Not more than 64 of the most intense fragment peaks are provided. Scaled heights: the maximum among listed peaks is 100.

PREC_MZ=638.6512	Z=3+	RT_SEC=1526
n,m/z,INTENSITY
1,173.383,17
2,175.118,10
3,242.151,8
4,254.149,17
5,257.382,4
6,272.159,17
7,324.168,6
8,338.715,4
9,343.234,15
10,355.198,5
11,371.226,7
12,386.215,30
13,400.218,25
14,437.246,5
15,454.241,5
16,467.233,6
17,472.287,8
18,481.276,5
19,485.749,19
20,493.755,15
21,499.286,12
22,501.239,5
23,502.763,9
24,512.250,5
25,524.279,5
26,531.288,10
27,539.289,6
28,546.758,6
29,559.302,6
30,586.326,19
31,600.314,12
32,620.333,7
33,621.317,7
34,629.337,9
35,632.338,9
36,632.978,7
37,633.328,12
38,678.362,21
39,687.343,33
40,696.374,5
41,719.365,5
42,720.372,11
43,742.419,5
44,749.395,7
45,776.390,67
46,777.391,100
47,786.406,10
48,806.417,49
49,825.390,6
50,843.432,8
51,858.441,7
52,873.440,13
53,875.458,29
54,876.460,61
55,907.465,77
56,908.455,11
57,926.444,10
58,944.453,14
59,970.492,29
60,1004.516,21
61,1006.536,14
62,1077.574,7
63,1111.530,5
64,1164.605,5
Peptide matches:
1) SVHLSATM(ox)TPSVSVDPNR - confident, 99%
Formula: C79H132N24O29S
Calculated monoisotopic mass: 1912.9313 Da
Mass error: +0.3 ppm
Share of listed intensity explained: 24%
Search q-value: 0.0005
Organism: Ferrimicrobium acidiphilum
Observed mass: 1912.932 Da
What each peak is: 175.118 -> y1, 386.215 -> y3, 501.239 -> y4, 600.314 -> y5, 687.343 -> y6, 786.406 -> y7, 873.440 -> y8, 970.492 -> y9, 485.749 -> y9^2, 324.168 -> b3, 437.246 -> b4, 524.279 -> b5, 696.374 -> b7, 944.453 -> b9, 678.362 -> b7-H2O, 825.390 -> b8-H2O, 926.444 -> b9-H2O, 512.250 -> b10-H2O^2, 632.978 -> precursor-NH3^3
Likely also present: TGLQVGSTGALDR, charge 2, m/z 637.84; its peaks: 272.159 -> b3, 400.218 -> b4, 499.286 -> b5, 531.288 -> y5, 632.338 -> y6, 719.365 -> y7, 776.390 -> y8, 875.458 -> y9

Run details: Material from Ferrimicrobium acidiphilum DSM 19497 was analysed. Conditions of this sample: strain: DSM 19497; material: cells. Proteolysis: trypsin. Setup: Orbitrap Fusion, HCD.